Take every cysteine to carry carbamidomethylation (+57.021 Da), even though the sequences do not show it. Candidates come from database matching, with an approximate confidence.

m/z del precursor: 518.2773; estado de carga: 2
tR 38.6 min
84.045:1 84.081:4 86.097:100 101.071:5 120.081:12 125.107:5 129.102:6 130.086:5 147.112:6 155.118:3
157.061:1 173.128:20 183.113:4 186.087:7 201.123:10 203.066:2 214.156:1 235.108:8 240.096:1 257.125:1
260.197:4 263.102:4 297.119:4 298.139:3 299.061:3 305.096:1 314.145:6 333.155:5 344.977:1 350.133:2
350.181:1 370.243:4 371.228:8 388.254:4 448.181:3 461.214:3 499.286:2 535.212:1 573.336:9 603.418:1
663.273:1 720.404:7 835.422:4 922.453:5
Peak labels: y1 +K at 147.112, y2 +L at 260.197, y3 +Q at 388.254, y5 +GQ at 573.336, y6 +F at 720.404, y7 +D at 835.422, y8 +S at 922.453, b2 +LS at 201.123, y1-H2O at 129.102, y1-NH3 at 130.086, y3-H2O at 370.243, y3-NH3 at 371.228, y4-NH3 at 499.286, b2-H2O at 183.113, b3-H2O at 298.139, a2 at 173.128, int. GQ at 186.087, int. SD at 203.066, int. DF-CO at 235.108, int. QQ at 257.125, int. DF at 263.102, int. GQQ at 314.145, int. FGQ at 333.155, int. SDF at 350.133, int. DFGQ at 448.181, int. FGQQ at 461.214, imm. Q-NH3 at 84.045, imm. K-NH3 at 84.081, imm. L/I at 86.097, imm. Q at 101.071, imm. F at 120.081
Proposed peptide: LSDFGQQLK, probability 0.99
Chemical formula: C46H74N12O15; Mass error: +0.4 ppm; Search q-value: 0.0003

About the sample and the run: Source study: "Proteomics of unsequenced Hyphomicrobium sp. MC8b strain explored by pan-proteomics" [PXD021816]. Material from Hyphomicrobium sp. MC8b was analysed. Digestion protease: trypsin. Acquisition instrument: Q Exactive HF.